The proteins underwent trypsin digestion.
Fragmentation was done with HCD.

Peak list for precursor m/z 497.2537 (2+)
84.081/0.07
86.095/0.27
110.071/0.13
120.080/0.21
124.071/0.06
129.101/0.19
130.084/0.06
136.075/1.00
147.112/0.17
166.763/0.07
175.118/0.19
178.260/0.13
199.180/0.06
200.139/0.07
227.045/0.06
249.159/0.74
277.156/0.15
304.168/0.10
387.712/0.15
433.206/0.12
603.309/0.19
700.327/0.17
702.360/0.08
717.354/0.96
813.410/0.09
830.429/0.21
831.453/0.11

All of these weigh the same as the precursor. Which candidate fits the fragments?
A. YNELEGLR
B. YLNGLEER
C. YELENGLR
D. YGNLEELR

Candidate B.

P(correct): 0.99
Peak annotations:
immonium Y	136.075
y6	717.354
a2	249.159
immonium L/I	86.095
y7	830.429
y1	175.118
y5	603.309
y6-NH3	700.327
b2	277.156
y3	433.206
y2	304.168
y7-NH3	813.410